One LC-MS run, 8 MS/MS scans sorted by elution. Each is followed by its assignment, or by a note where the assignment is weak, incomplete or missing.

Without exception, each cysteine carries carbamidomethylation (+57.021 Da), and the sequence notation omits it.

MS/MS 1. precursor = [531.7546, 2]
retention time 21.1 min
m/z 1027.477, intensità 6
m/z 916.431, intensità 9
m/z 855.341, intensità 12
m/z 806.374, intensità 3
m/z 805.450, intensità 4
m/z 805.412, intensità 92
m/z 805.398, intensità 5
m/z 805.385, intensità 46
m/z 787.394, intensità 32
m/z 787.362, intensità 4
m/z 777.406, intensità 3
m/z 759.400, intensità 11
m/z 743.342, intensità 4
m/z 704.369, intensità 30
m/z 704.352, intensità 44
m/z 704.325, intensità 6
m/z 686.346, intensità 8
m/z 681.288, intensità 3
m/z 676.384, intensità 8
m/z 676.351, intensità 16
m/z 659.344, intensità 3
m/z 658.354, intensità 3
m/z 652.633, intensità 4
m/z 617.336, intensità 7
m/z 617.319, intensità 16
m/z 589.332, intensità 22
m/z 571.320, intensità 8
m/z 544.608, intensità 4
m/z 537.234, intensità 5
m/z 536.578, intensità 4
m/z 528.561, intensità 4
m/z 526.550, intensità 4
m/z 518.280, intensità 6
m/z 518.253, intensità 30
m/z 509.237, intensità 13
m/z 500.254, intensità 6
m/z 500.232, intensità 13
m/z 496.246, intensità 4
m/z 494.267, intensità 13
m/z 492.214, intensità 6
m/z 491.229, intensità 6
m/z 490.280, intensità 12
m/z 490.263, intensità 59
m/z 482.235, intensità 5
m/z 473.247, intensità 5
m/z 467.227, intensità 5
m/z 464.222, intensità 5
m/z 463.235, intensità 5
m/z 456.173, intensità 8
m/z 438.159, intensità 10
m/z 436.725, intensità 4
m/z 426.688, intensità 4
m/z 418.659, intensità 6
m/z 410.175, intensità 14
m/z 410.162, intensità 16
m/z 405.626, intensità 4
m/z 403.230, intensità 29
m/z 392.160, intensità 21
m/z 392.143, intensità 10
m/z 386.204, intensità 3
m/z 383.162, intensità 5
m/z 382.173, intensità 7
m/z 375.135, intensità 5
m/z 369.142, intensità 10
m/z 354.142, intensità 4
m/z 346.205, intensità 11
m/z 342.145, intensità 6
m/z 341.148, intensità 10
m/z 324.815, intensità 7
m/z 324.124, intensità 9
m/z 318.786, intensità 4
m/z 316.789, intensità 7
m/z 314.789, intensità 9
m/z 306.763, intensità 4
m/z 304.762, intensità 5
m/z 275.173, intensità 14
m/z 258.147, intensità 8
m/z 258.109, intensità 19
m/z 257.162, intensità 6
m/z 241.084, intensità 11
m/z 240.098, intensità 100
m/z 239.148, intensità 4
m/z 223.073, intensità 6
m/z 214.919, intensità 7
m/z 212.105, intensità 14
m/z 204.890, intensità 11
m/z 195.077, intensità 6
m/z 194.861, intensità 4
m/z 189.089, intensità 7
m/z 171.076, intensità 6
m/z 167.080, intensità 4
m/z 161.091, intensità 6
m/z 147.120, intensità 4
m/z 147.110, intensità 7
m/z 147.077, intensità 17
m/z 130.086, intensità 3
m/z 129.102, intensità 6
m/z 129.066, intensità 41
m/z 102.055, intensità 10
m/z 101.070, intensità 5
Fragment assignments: 101.070: imm Q; 102.055: a1; 129.066: internal GA; 129.102: y1-18; 130.086: y1-17; 147.110: y1; 240.098: b2-18; 241.084: b2-17; 257.162: y2-18; 258.109: b2; 258.147: y2-17; 275.173: y2; 341.148: b3-18; 346.205: y3; 386.204: y4-17; 403.230: y4; 456.173: b4-18; 467.227: y9(2+); 490.263: y5; 571.320: y6-18; 589.332: y6; 686.346: y7-18; 704.352: y7; 787.394: y8-18; 805.412: y8; 916.431: y9-17
Likeliest peptide: EQTS[Formyl]VSGAQK
P(correct): 0.70
Other contenders: EQT[Formyl]SVSGAQK [0.20]
Too few site-determining ions to place the modification firmly.

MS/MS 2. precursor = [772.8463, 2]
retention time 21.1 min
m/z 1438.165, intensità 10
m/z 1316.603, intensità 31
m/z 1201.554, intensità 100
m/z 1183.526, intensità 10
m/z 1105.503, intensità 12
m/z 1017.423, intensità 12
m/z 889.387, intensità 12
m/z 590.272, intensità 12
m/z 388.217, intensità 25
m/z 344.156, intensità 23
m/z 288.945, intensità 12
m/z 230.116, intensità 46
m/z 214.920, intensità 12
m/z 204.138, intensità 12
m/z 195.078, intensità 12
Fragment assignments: 230.116: b2; 344.156: b3; 388.217: y4; 889.387: y9; 1183.526: y12-18; 1201.554: y12
Likeliest peptide: TQNPSQDQGNSPSGK
P(correct): 0.90
Other contenders: nothing close

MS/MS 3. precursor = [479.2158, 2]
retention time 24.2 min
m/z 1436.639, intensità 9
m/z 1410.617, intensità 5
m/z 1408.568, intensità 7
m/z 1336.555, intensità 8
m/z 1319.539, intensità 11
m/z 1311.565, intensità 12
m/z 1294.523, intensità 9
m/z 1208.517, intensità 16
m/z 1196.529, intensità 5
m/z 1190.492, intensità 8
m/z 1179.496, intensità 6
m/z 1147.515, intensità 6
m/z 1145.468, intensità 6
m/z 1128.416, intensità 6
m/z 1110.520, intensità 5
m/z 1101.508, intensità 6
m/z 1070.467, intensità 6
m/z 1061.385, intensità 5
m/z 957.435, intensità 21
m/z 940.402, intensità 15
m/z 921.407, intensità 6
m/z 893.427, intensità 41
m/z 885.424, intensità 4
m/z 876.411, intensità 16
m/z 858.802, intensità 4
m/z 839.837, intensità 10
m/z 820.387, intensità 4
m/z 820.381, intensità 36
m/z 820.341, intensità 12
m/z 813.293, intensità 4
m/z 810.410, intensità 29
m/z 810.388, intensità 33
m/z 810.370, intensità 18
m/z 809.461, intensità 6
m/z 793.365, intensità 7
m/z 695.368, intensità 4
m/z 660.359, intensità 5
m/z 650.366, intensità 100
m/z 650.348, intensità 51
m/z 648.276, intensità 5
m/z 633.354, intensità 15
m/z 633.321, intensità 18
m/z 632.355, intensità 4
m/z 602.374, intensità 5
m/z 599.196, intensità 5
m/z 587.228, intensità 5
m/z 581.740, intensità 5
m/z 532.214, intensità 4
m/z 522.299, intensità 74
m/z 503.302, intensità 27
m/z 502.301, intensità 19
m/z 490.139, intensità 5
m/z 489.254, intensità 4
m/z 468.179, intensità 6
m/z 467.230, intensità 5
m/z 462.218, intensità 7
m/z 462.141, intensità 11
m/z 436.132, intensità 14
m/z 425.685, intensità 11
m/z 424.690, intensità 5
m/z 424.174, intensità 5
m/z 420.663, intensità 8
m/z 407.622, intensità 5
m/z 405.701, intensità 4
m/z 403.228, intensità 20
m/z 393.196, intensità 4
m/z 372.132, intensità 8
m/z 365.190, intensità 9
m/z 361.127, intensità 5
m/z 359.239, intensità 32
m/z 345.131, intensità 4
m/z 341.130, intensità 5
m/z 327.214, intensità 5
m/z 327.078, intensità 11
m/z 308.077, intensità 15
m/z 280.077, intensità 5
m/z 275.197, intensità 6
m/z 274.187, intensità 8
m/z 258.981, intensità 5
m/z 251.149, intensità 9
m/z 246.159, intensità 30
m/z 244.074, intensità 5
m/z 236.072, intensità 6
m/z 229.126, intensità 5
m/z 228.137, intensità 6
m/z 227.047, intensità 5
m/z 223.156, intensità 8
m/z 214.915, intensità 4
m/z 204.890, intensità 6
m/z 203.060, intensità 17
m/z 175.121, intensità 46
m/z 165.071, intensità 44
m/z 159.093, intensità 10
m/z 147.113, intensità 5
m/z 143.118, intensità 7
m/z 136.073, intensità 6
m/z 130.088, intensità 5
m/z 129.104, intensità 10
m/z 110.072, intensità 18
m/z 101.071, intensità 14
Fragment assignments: 101.071: imm Q; 136.073: imm Y; 175.121: y1; 229.126: y2-17; 244.074: b2-64; 246.159: y2; 280.077: a2; 308.077: b2; 359.239: y3; 372.132: b3-64; 405.701: y6(2+); 436.132: b3; 522.299: y4; 599.196: b4; 650.366: y5; 793.365: y6-17; 810.388: y6; 957.435: parent
Likeliest peptide: M[Oxidation]CQYLAR
P(correct): 0.99
Other contenders: nothing close

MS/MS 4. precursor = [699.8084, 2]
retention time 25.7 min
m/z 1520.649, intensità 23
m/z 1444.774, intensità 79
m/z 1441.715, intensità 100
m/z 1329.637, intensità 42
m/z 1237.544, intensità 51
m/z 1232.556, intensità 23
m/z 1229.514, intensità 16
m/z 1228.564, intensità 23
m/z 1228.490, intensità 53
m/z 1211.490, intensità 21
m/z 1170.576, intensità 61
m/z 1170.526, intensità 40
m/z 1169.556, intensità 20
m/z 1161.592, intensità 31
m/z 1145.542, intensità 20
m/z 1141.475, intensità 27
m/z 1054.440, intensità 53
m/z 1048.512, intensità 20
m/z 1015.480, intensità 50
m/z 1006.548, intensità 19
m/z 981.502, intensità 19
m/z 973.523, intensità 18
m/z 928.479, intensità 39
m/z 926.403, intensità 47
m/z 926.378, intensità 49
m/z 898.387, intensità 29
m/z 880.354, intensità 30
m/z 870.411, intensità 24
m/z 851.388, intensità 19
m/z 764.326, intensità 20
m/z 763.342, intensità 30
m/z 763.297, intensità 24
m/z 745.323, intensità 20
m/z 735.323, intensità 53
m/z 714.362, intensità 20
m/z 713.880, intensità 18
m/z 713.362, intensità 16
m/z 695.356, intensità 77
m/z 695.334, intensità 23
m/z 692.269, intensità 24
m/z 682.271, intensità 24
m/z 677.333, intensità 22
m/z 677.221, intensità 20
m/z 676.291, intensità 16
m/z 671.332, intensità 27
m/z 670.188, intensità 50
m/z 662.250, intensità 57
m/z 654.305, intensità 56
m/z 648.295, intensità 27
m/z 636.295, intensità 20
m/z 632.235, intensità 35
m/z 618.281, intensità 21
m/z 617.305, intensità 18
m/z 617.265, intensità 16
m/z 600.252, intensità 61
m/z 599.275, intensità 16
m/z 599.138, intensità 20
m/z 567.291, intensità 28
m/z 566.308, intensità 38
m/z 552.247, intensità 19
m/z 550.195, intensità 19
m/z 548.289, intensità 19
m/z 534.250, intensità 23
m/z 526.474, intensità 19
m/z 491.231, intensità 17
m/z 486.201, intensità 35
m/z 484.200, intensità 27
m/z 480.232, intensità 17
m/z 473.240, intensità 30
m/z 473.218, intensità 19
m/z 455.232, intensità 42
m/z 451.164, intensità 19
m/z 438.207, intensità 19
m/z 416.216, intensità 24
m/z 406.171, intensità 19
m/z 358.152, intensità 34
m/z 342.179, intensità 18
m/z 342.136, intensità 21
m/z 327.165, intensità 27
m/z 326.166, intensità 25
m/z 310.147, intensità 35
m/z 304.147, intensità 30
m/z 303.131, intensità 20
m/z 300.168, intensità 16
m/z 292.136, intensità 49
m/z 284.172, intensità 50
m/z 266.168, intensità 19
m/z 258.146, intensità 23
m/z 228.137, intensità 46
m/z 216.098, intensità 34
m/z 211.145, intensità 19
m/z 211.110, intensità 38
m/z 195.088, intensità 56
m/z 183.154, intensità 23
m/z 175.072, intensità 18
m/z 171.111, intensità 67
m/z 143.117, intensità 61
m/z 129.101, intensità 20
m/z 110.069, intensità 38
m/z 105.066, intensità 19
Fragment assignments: 143.117: a2; 171.111: b2; 258.146: b3; 327.165: b4-18; 455.232: b5-18; 473.240: b5; 534.250: y4; 618.281: b6-18; 636.295: b6; 648.295: y5; 745.323: y6-18; 926.378: y7; 1054.440: y8; 1141.475: y9; 1211.490: y10-17; 1228.490: y10
Likeliest peptide: GISSQYS[Formyl]NTEER
P(correct): 0.35
Other contenders: anything else [0.65]

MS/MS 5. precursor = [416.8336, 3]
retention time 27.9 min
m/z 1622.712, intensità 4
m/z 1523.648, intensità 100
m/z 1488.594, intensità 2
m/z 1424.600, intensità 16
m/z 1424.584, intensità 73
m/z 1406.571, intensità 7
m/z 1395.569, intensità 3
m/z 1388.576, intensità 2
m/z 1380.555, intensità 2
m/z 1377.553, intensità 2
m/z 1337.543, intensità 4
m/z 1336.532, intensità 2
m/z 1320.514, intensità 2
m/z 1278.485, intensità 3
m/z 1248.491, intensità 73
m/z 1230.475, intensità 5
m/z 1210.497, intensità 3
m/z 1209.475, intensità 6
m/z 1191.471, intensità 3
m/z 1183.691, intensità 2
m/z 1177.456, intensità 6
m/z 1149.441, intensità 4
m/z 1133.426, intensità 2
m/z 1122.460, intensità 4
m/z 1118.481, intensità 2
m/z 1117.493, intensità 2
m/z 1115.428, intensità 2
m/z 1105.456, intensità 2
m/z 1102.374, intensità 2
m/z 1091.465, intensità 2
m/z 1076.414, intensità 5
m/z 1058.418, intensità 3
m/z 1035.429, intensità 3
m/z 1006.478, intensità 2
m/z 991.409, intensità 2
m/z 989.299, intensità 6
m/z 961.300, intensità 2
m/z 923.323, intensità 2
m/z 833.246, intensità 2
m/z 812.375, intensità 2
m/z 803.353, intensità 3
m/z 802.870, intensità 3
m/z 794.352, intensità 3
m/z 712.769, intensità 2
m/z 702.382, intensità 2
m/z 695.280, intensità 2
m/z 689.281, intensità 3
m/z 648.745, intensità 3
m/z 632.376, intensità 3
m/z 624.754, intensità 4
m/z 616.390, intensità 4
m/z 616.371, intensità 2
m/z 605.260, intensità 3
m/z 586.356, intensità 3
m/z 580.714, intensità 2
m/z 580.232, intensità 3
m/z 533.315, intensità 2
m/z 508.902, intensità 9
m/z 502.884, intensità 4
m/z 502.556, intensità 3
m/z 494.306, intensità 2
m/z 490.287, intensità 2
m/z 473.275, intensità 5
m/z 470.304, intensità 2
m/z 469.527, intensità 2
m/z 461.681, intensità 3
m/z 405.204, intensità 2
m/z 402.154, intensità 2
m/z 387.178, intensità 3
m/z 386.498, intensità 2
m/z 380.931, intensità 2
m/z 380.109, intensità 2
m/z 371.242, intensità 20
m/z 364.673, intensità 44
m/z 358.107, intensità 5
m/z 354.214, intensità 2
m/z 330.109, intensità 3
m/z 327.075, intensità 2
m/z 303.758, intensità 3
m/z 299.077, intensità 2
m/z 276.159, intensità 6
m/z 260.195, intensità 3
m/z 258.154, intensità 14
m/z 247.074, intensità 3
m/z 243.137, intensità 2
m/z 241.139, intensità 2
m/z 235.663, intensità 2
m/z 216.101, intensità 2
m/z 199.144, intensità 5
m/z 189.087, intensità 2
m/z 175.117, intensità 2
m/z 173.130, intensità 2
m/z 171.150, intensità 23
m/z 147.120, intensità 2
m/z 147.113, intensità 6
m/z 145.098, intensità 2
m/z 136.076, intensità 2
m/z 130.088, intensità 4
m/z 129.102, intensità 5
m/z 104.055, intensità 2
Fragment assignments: 129.102: y1-18; 130.088: y1-17; 145.098: a2; 147.113: y1; 260.195: y2; 402.154: y6(2+); 490.287: y4; 580.232: y9-18(2+); 580.714: y9-17(2+); 624.754: parent(2+); 961.300: a8; 989.299: b8; 1076.414: y8; 1102.374: b9; 1177.456: y9; 1248.491: parent
Likeliest peptide: ATCLCDTEIK + a calcium ion in place of two protons (+37.947 Da) (site open)
P(correct): 0.35
Other contenders: anything else [0.65]

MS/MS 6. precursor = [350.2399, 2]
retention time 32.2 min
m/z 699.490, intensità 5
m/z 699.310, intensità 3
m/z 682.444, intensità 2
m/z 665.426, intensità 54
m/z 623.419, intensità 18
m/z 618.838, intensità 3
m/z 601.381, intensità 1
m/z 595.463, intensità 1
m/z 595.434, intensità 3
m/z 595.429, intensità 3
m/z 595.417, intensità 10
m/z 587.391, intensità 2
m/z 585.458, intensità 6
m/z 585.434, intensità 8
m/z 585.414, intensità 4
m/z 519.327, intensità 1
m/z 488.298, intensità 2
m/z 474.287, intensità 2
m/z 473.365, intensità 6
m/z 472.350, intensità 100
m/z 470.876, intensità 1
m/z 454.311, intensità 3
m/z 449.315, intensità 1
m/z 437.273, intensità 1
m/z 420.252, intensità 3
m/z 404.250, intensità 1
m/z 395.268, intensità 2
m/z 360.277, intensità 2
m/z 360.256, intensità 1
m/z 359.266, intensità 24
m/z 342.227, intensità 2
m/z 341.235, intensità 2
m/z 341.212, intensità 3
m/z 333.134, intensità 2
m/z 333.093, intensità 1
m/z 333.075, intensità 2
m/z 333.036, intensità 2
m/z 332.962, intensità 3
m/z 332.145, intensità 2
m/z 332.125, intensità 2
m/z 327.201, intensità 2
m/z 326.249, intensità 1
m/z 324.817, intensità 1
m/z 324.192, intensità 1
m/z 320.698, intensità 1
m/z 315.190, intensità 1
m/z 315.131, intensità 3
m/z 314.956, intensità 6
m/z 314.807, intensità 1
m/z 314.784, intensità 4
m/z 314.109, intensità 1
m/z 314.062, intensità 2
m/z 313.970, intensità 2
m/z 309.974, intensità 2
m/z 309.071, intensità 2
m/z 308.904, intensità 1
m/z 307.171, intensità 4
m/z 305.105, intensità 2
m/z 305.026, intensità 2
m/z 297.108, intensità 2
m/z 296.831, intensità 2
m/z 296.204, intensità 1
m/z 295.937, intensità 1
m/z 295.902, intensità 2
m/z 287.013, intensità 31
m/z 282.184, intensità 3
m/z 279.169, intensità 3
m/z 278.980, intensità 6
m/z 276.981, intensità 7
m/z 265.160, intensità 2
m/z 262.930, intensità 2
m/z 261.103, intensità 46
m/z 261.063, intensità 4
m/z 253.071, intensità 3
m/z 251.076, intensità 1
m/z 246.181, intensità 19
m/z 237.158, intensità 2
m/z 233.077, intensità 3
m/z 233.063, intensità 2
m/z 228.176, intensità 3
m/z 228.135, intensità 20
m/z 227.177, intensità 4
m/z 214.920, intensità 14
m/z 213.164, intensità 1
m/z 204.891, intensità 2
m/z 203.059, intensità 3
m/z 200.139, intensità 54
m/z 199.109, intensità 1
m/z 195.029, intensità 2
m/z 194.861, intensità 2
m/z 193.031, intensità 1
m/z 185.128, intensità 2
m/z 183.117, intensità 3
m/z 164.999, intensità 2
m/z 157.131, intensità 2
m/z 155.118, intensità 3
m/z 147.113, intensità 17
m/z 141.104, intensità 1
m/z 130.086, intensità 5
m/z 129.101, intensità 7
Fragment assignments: 129.101: y1-18; 130.086: y1-17; 147.113: y1; 200.139: a3; 228.135: b3; 246.181: y2; 341.235: parent-18(2+); 359.266: y3; 472.350: y4
Likeliest peptide: AGVLIVK
P(correct): 0.85
Other contenders: anything else [0.15]

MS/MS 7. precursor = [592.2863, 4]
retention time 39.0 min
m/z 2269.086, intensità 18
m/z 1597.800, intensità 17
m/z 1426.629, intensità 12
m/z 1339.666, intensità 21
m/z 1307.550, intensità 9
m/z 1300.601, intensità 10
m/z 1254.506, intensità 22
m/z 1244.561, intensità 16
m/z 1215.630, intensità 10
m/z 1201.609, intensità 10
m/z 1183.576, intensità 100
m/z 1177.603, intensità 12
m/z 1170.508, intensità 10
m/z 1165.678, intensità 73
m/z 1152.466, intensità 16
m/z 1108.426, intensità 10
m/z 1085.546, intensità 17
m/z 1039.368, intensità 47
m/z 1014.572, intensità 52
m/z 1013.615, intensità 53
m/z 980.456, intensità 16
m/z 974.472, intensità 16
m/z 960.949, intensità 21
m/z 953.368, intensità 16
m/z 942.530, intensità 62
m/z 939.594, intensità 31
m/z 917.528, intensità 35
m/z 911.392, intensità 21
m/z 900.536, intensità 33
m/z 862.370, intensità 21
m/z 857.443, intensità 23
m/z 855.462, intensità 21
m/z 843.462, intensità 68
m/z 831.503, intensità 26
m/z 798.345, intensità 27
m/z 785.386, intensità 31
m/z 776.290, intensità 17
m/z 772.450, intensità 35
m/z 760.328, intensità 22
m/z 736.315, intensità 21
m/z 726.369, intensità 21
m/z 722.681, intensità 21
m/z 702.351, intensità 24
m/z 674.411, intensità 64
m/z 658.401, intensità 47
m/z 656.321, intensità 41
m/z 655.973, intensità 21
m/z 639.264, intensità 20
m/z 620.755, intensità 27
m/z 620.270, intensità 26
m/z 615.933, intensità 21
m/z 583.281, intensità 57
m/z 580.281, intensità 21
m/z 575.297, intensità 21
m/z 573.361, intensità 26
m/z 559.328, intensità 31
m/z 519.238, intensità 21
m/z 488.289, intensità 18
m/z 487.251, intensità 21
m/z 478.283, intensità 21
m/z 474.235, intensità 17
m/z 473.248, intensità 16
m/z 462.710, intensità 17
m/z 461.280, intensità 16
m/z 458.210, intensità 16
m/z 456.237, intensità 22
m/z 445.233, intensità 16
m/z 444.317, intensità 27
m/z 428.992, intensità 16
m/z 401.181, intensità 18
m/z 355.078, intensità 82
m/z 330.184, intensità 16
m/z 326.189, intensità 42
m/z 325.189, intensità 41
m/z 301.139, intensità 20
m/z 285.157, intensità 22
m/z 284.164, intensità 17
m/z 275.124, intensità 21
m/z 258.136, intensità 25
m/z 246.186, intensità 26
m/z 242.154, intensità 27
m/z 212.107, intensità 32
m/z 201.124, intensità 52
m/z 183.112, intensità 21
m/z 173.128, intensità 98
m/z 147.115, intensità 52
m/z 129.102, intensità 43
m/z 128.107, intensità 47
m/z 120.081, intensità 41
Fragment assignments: 129.102: y1-18; 147.115: y1; 173.128: y3(2+); 183.112: b2-18; 201.124: b2; 246.186: y2; 284.164: b3-18; 444.317: y4; 573.361: y5; 655.973: y19(3+); 674.411: y6; 722.681: y21(3+); 785.386: y15(2+); 917.528: y9; 974.472: y19-18(2+); 1014.572: y10; 1183.576: parent(2+)
Likeliest peptide: VTTVASHTSDSDIPSGVTEVVVK and a potassium ion in place of a proton (+37.956 Da), position not fixed by the fragments
P(correct): 0.90
Other contenders: nothing close

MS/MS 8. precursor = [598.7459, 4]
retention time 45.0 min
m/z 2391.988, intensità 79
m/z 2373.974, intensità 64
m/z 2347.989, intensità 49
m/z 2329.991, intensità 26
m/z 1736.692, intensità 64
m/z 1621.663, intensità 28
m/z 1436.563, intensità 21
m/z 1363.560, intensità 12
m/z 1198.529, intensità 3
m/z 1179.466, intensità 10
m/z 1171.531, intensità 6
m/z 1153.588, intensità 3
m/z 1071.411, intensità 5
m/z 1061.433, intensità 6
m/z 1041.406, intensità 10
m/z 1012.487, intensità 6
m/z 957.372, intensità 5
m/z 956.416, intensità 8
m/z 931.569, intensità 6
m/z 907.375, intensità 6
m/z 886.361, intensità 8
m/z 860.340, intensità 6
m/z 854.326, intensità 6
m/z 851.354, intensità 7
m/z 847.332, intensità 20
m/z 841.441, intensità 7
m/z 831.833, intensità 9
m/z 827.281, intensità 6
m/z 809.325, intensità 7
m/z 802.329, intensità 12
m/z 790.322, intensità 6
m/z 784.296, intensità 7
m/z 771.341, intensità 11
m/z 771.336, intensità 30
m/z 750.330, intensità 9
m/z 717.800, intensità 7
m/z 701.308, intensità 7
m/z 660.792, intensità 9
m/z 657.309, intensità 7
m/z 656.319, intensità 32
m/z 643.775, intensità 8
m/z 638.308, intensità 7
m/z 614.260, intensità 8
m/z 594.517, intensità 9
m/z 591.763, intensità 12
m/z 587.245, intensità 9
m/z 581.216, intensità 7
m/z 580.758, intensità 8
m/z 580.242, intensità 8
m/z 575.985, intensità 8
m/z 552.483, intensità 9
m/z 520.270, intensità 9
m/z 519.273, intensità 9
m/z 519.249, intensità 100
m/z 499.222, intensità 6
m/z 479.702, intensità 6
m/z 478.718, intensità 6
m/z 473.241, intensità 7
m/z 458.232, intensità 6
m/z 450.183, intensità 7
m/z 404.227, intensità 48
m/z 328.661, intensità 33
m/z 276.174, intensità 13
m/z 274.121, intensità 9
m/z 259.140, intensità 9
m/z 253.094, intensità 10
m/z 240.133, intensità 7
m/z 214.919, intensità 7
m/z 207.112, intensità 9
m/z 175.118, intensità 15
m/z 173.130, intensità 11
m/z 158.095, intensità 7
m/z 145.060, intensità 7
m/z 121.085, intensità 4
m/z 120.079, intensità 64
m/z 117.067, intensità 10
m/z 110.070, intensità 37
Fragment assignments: 110.070: imm H; 117.067: a2; 120.079: imm F; 145.060: b2; 158.095: y1-17; 175.118: y1; 253.094: internal DH; 259.140: y2-17; 274.121: b3-18; 328.661: y5(2+); 404.227: y3; 478.718: y8(2+); 519.249: y4; 638.308: y5-18; 656.319: y5; 771.336: y6; 802.329: b14-18(2+); 860.340: b15-17(2+); 956.416: y8; 1436.563: b12; 1621.663: b14; 1736.692: b15; 2391.988: parent
Likeliest peptide: GSFSIQYTYHVDANDHDQTR and a calcium ion in place of two protons (+37.947 Da), position not fixed by the fragments
P(correct): 0.40
Other contenders: anything else [0.60]

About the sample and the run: Organisms in this study: Pan troglodytes and Pongo pygmaeus. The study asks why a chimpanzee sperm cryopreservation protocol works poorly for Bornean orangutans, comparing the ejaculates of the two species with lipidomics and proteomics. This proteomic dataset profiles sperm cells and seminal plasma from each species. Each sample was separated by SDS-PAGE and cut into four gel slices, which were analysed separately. Conditions of this sample: material: seminal plasma. The peptides result from digestion with trypsin. Measured on Orbitrap Fusion.